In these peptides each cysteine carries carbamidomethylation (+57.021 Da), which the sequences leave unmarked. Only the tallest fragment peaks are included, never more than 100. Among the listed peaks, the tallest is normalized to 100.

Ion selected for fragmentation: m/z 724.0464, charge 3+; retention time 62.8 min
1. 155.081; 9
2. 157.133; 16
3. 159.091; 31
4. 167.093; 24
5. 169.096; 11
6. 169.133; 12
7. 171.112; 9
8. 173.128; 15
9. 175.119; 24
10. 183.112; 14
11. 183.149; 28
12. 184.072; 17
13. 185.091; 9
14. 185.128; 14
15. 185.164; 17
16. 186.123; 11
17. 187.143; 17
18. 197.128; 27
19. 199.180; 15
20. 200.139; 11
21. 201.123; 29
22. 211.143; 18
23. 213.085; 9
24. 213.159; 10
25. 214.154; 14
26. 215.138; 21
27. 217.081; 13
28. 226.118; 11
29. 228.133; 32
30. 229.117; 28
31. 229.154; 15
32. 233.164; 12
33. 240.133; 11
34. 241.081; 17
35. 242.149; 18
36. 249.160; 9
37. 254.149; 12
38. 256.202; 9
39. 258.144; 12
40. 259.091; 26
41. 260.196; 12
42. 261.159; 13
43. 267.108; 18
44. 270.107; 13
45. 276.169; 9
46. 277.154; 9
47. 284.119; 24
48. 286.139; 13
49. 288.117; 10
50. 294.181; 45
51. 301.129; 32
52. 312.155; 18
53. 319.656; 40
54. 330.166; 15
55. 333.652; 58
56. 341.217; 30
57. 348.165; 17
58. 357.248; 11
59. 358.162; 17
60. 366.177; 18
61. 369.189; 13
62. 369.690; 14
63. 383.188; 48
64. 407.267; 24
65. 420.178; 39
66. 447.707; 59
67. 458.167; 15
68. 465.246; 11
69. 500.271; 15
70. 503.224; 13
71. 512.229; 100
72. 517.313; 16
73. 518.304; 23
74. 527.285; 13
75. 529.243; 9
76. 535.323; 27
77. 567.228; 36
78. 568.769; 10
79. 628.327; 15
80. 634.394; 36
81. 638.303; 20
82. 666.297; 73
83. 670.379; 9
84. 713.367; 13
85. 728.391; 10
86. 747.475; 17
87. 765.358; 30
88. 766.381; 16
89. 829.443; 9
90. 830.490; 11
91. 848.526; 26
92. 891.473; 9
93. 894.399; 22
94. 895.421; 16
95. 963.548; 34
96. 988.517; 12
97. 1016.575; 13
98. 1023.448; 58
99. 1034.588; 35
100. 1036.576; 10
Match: HYHEVVEEIADTLVQIFK
Probability correct: 99%
PTMs: none
Formula: C100H152N24O30
Precursor mass error: +3.1 ppm
Explained intensity: 70%
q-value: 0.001
Observed mass: 2169.117 Da
Order taken from the database: H1-Y2, H3-E4, F17-K18
What each peak is: 294.181 y2 +FK, 407.267 y3 +I, 535.323 y4 +Q, 634.394 y5 +V, 747.475 y6 +L, 848.526 y7 +T, 963.548 y8 +D, 1034.588 y9 +A, 301.129 b2 +HY, 567.228 b4 +HE, 284.119 b4^2, 666.297 b5 +V, 333.652 b5^2, 765.358 b6 +V, 383.188 b6^2, 894.399 b7 +E, 447.707 b7^2, 1023.448 b8 +E, 512.229 b8^2, 568.769 b9^2 +I, 276.169 y2-H2O, 277.154 y2-NH3, 517.313 y4-H2O, 518.304 y4-NH3, 1016.575 y9-H2O, 420.178 b3-H2O, 503.224 b8-H2O^2, 638.303 a5, 157.133 IA-CO internal, 185.128 IA internal, 185.164 LV-CO internal, 187.143 TL-CO internal, 197.128 TL-H2O internal, 200.139 VQ-CO internal, 201.123 EV-CO internal, 213.159 LV internal, 214.154 QI-CO internal, 215.138 TL internal, 217.081 DT internal, 228.133 VQ internal, 229.117 EV internal, 233.164 IF-CO internal, 241.081 EE-H2O internal, 242.149 QI internal, 259.091 EE internal, 261.159 IF internal, 267.108 HE internal, 270.107 ADT-H2O internal, 288.117 ADT internal, 312.155 DTL-H2O internal, 330.166 DTL internal, 341.217 LVQ internal, 348.165 HEV-H2O internal, 358.162 VEE internal, 366.177 HEV internal, 465.246 HEVV internal, 529.243 YHEV internal

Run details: Recorded for this sample: genotype: wild type. The proteins were cleaved with trypsin. The experiment used HCD for fragmentation.